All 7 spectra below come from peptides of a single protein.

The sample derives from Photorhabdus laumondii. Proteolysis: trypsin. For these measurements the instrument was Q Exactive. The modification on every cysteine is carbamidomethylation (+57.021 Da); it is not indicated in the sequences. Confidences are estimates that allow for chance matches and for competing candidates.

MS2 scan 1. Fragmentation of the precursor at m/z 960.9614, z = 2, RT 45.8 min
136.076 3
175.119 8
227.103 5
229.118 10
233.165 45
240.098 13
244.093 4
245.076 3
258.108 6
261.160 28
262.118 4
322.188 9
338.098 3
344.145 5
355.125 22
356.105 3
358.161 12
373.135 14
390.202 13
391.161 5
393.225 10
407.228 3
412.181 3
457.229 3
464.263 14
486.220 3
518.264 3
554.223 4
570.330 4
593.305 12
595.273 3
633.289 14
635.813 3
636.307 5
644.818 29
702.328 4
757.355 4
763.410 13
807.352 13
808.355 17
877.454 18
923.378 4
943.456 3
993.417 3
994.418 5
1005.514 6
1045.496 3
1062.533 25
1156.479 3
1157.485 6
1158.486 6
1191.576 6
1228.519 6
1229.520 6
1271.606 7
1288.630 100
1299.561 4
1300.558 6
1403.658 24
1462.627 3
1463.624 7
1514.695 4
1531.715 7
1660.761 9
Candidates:
* FIEQDPEGQNGLEAAFR	0.99
Assigned peaks: 175.119 [y1], 227.103 [internal-PE], 233.165 [a2], 240.098 [internal-EQ-H2O], 244.093 [internal-QD], 258.108 [internal-EQ], 261.160 [b2], 322.188 [y2], 355.125 [internal-EQD-H2O], 373.135 [internal-EQD], 390.202 [b3], 393.225 [y3], 412.181 [internal-PEGQ], 464.263 [y4], 486.220 [internal-IEQD], 518.264 [b4], 593.305 [y5], 633.289 [b5], 635.813 [y12-H2O++], 636.307 [y12-NH3++], 644.818 [y12++], 702.328 [y13++], 757.355 [y14-H2O++], 763.410 [y7], 877.454 [y8], 1005.514 [y9], 1062.533 [y10], 1191.576 [y11], 1271.606 [y12-NH3], 1288.630 [y12], 1403.658 [y13], 1514.695 [y14-NH3], 1531.715 [y14], 1660.761 [y15]
Probably co-isolated: LDEVYAAYADPDADFDK (2+, m/z 959.42): 229.118 [b2], 358.161 [b3], 457.229 [b4], 595.273 [y5], 807.352 [y7], 993.417 [y9], 1156.479 [y10]

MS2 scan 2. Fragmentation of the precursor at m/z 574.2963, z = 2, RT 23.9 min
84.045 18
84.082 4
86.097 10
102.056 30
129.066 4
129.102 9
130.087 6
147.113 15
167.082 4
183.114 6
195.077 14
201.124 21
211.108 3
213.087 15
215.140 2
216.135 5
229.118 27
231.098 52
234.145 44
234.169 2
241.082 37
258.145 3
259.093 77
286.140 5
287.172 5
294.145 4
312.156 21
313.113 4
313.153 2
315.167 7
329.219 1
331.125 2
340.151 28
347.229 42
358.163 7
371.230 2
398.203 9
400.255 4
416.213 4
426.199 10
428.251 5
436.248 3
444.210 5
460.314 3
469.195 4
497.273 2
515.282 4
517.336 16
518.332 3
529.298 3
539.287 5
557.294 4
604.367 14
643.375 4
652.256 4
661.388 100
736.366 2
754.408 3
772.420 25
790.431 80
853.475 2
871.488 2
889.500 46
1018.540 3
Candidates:
* EEVEGSGILSK	0.99
Assigned peaks: 84.045 [immonium E-H2O], 84.082 [immonium K-NH3], 86.097 [immonium L/I], 102.056 [a1], 129.102 [y1-H2O], 130.087 [y1-NH3], 147.113 [y1], 183.114 [internal-LS-H2O], 201.124 [internal-LS], 211.108 [internal-EV-H2O], 216.135 [y2-H2O], 229.118 [internal-EV], 231.098 [a2], 234.145 [y2], 241.082 [b2-H2O], 258.145 [internal-SGI], 259.093 [b2], 286.140 [internal-VEG], 315.167 [internal-GSGI], 329.219 [y3-H2O], 331.125 [internal-EGSG], 340.151 [b3-H2O], 347.229 [y3], 358.163 [b3], 371.230 [internal-SGIL], 436.248 [y9-H2O++], 460.314 [y4], 469.195 [b4-H2O], 517.336 [y5], 518.332 [y5 isotope], 604.367 [y6], 643.375 [y7-H2O], 661.388 [y7], 772.420 [y8-H2O], 790.431 [y8], 871.488 [y9-H2O], 889.500 [y9], 1018.540 [y10]

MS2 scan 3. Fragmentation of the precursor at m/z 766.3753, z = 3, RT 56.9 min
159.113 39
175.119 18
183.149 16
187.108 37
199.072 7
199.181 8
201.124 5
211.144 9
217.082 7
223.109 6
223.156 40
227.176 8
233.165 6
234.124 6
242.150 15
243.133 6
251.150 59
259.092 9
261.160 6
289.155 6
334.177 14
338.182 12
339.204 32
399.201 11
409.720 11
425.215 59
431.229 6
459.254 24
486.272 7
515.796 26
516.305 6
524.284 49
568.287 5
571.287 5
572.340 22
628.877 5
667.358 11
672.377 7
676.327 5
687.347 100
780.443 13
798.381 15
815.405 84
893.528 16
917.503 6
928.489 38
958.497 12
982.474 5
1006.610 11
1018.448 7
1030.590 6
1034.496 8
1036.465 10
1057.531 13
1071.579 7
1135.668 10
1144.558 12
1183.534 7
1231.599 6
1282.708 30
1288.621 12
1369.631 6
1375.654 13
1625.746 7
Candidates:
* SVFPIQSYSGSSELQYVSYR	0.99
Assigned peaks: 159.113 [a2], 175.119 [y1], 183.149 [internal-PI-CO], 187.108 [b2], 199.072 [internal-SE-H2O], 211.144 [internal-PI], 217.082 [internal-SE], 242.150 [internal-IQ], 243.133 [internal-EL], 334.177 [b3], 338.182 [y2], 339.204 [internal-PIQ], 399.201 [y6-H2O++], 425.215 [y3], 431.229 [b4], 486.272 [internal-FPIQ], 524.284 [y4], 672.377 [b6], 676.327 [internal-PIQSYS], 687.347 [y5], 798.381 [y6-NH3], 815.405 [y6], 928.489 [y7], 982.474 [y17++], 1057.531 [y8], 1144.558 [y9], 1231.599 [y10], 1288.621 [y11], 1369.631 [b13], 1375.654 [y12], 1625.746 [y14]

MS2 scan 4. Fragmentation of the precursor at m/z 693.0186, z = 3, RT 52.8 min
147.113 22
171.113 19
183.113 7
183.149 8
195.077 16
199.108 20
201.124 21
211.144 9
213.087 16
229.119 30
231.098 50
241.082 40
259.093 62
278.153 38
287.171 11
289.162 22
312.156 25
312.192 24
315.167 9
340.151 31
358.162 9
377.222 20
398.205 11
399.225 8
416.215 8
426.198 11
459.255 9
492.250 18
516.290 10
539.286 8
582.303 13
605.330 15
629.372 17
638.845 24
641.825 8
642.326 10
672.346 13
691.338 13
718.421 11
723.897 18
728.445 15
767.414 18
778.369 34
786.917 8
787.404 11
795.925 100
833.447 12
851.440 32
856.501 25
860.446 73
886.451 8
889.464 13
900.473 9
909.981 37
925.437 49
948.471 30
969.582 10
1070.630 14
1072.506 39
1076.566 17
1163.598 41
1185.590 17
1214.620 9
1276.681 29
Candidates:
* EEVEGSGILSKDDIIDVMK	0.99
Assigned peaks: 147.113 [y1], 171.113 [internal-GI], 183.113 [internal-LS-H2O], 201.124 [internal-LS], 229.119 [internal-EV], 231.098 [a2], 241.082 [b2-H2O], 259.093 [b2], 278.153 [y2], 315.167 [internal-GSGI], 340.151 [b3-H2O], 358.162 [b3], 377.222 [y3], 492.250 [y4], 582.303 [y10++], 605.330 [y5], 638.845 [y11++], 718.421 [y6], 723.897 [y13++], 767.414 [y14++], 786.917 [y15-H2O++], 795.925 [y15++], 833.447 [y7], 851.440 [y16-H2O++], 860.446 [y16++], 909.981 [y17++], 948.471 [y8], 1076.566 [y9], 1163.598 [y10], 1276.681 [y11]

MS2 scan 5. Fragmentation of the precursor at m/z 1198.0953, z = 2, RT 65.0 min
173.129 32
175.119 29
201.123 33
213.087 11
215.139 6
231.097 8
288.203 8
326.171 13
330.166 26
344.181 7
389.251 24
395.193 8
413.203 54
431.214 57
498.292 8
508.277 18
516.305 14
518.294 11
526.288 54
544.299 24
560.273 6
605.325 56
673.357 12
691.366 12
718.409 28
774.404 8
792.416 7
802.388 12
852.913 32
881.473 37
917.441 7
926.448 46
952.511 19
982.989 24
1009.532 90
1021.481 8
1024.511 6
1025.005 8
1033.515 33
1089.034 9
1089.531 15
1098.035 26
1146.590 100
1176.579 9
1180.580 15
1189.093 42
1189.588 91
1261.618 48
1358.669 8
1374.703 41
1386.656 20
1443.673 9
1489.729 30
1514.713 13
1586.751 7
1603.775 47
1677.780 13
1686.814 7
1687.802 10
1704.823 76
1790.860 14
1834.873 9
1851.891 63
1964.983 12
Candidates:
* SIETLFTNDLDHGAYISETLR	0.99
Assigned peaks: 173.129 [a2], 175.119 [y1], 201.123 [b2], 213.087 [internal-ET-H2O], 215.139 [internal-TL], 231.097 [internal-ET], 288.203 [y2], 326.171 [internal-IET-H2O], 330.166 [b3], 344.181 [internal-IET], 389.251 [y3], 413.203 [b4-H2O], 431.214 [b4], 516.305 [a5], 518.294 [y4], 526.288 [b5-H2O], 544.299 [b5], 605.325 [y5], 673.357 [b6-H2O], 691.366 [b6], 718.409 [y6], 774.404 [b7-H2O], 792.416 [b7], 802.388 [y14++], 852.913 [y15++], 881.473 [y7], 917.441 [y16-H2O++], 926.448 [y16++], 952.511 [y8], 982.989 [y17++], 1009.532 [y9], 1021.481 [b9], 1024.511 [y18-H2O++], 1025.005 [y18-NH3++], 1033.515 [y18++], 1089.034 [y19-H2O++], 1089.531 [y19-NH3++], 1098.035 [y19++], 1146.590 [y10], 1189.093 [p-H2O++], 1189.588 [p-NH3++], 1261.618 [y11], 1358.669 [a12], 1374.703 [y12], 1386.656 [b12], 1443.673 [b13], 1489.729 [y13], 1514.713 [b14], 1586.751 [y14-NH3], 1603.775 [y14], 1677.780 [b15], 1686.814 [y15-H2O], 1687.802 [y15-NH3], 1704.823 [y15], 1790.860 [b16], 1834.873 [y16-NH3], 1851.891 [y16], 1964.983 [y17]

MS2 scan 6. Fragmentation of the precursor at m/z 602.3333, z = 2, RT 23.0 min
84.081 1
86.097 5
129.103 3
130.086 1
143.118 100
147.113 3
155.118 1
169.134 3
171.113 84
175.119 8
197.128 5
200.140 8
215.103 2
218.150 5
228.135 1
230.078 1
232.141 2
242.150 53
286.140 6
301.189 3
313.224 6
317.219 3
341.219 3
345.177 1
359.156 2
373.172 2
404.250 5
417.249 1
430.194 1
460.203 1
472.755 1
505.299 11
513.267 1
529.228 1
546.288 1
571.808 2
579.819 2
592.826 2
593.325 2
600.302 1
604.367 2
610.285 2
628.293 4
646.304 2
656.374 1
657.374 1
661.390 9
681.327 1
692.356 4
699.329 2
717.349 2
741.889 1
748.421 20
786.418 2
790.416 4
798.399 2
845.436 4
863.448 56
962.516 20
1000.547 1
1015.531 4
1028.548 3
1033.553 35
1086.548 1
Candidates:
* AVAVDSGVTSVAK	0.99
Assigned peaks: 84.081 [immonium K-NH3], 129.103 [y1-H2O], 130.086 [y1-NH3], 143.118 [a2], 147.113 [y1], 171.113 [b2], 200.140 [y2-H2O], 215.103 [internal-VD], 218.150 [y2], 242.150 [b3], 286.140 [internal-AVD], 313.224 [a4], 317.219 [y3], 341.219 [b4], 345.177 [internal-SGVT], 359.156 [internal-VDSG], 373.172 [internal-AVDS], 404.250 [y4], 472.755 [y10-H2O++], 505.299 [y5], 593.325 [p-H2O++], 600.302 [b7], 604.367 [y6], 661.390 [y7], 748.421 [y8], 845.436 [y9-H2O], 863.448 [y9], 962.516 [y10], 1033.553 [y11]

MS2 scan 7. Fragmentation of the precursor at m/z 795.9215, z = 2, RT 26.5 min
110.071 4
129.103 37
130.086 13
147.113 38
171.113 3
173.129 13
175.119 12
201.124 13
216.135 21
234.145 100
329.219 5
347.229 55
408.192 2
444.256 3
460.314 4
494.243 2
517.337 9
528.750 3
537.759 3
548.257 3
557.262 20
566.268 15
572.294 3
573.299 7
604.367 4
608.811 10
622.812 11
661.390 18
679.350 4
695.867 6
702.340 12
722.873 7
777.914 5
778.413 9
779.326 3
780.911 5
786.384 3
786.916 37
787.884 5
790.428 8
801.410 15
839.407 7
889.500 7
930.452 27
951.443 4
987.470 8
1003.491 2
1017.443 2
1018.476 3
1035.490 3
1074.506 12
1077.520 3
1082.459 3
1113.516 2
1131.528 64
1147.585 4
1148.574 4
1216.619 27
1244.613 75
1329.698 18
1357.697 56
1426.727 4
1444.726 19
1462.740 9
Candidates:
* SLSREEVEGSGILSK	0.99
Assigned peaks: 129.103 [y1-H2O], 130.086 [y1-NH3], 147.113 [y1], 171.113 [internal-GI], 173.129 [a2], 201.124 [b2], 216.135 [y2-H2O], 234.145 [y2], 329.219 [y3-H2O], 347.229 [y3], 444.256 [b4], 460.314 [y4], 494.243 [b9++], 517.337 [y5], 528.750 [b10-H2O++], 537.759 [b10++], 557.262 [b11-H2O++], 566.268 [b11++], 573.299 [b5], 604.367 [y6], 622.812 [b12++], 661.390 [y7], 679.350 [b13++], 695.867 [y13++], 702.340 [b6], 722.873 [b14++], 786.916 [p-H2O++], 790.428 [y8], 801.410 [b7], 889.500 [y9], 930.452 [b8], 987.470 [b9], 1074.506 [b10], 1113.516 [b11-H2O], 1131.528 [b11], 1147.585 [y11], 1148.574 [y11 isotope], 1216.619 [a12], 1244.613 [b12], 1329.698 [a13], 1357.697 [b13], 1426.727 [b14-H2O], 1444.726 [b14]

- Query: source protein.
  DNA-directed RNA polymerase subunit beta (rpoB, Q7N9A4).

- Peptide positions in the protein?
  FIEQDPEGQNGLEAAFR (38-54), SVFPIQSYSGSSELQYVSYR (55-74), SIETLFTNDLDHGAYISETLR (332-352), SLSREEVEGSGILSK (408-422), EEVEGSGILSK (412-422), EEVEGSGILSKDDIIDVMK (412-430), AVAVDSGVTSVAK (707-719).

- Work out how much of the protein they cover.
  7% of the protein: 94 of 1342 residues.